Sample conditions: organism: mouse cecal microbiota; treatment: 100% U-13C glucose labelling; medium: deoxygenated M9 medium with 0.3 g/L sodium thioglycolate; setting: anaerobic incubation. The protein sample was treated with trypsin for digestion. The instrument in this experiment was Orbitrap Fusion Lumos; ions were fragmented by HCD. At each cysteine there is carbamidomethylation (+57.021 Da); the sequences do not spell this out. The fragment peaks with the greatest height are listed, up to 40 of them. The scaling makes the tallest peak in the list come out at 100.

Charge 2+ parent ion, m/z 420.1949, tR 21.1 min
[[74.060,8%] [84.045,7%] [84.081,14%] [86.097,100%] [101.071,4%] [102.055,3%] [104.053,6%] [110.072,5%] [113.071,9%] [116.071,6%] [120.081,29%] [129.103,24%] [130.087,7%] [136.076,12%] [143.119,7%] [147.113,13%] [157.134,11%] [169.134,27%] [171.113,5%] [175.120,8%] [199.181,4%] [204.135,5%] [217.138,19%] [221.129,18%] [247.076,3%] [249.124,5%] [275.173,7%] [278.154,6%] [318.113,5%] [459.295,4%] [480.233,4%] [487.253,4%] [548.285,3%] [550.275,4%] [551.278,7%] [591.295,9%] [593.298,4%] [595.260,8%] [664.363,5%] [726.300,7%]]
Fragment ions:
86.097	imm L/I
129.103	y1-18
217.138	a2
84.081	imm K-17
147.113	y1
595.260	y5
130.087	y1-17
726.300	y6
278.154	y2
104.053	imm M
318.113	internal DMA
480.233	y4
Call: IMDMAMK (very high, 99%)
Chemical formula: C34H62N8O10S3 | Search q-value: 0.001 | Precursor neutral mass: 838.375 Da